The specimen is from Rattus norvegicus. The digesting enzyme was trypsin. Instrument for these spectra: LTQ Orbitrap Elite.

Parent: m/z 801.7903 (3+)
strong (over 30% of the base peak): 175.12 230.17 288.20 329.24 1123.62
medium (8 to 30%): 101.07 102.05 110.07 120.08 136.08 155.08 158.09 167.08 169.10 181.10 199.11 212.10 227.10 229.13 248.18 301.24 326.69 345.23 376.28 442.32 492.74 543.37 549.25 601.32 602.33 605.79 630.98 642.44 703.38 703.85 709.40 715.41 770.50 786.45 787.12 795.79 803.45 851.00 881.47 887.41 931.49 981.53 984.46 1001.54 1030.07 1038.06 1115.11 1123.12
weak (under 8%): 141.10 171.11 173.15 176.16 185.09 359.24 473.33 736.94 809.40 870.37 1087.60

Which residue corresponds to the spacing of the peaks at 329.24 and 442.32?
The residue matching the gap of 113.08 is leucine or isoleucine (L/I), residue mass 113.08.

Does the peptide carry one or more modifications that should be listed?
Yes. Present: a TMT 6/10/11-plex tag on the N-terminus and a TMT 6/10/11-plex tag on K8.

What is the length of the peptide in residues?
It has 17 residues.

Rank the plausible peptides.
#1 [TMT6plex]-VLTVQSEK[TMT6plex]EEVTQEVAR (0.99)

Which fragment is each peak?
y1 at 175.12, y3 at 345.23, y5 at 602.33, y6 at 703.38, y8 at 931.49, y10++ at 709.40, y13++ at 881.47, y15++ at 981.53, y16++ at 1038.06, b1 at 329.24, b2 at 442.32, b3 at 543.37, b4 at 642.44, b5 at 770.50, b9++ at 736.94, b11++ at 851.00, b14++ at 1030.07, y1-NH3 at 158.09, y2-NH3 at 229.13, a1 at 301.24, precursor-H2O+++ at 795.79, imm(Q) at 101.07, imm(E) at 102.05, tag ion at 230.17